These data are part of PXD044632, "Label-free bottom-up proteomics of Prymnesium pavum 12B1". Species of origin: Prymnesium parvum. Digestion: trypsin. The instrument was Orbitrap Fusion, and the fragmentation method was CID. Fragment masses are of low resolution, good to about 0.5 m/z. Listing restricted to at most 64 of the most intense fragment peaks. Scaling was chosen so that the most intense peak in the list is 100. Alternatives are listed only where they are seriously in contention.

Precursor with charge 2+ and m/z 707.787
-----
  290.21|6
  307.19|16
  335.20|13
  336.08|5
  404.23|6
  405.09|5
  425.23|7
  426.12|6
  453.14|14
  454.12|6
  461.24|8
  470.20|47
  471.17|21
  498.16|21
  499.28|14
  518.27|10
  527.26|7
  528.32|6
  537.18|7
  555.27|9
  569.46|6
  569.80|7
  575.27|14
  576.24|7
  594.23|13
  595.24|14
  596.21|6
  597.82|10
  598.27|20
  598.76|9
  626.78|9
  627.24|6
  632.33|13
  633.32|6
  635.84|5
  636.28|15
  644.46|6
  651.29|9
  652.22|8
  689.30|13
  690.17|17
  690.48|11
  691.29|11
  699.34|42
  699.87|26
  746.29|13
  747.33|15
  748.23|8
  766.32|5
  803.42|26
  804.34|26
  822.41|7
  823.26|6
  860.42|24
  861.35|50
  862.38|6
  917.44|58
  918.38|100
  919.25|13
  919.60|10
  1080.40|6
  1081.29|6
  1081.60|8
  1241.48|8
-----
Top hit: YGGGYGGGGGGGGGGGDR [99%]
Monoisotopic mass: 1413.5658 Da
Intensity explained: 42%
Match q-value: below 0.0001
Protein match: C3H1-type domain-containing protein (AB1Y20_014171, A0AB34IGE0)
Species: Prymnesium parvum
Precursor neutral mass: 1413.559 Da
Fragment assignments: y13 917.44; a5 470.20; y11 803.42; y12 860.42; b5 498.16; a4 307.19; b7-NH3 595.24; y7 575.27; y9 689.30; b4 335.20; y8 632.33; y10 746.29; b7-H2O 594.23; y16++ 597.82; y6 518.27; b6 555.27; b8-H2O 651.29; y5 461.24; a6 527.26; b6-H2O 537.18; b11-H2O 822.41; y15++ 569.46; b7-NH3 isotope 596.21; y2 290.21; y8 isotope 633.32; y4 404.23; y14 1080.40; b10-NH3 766.32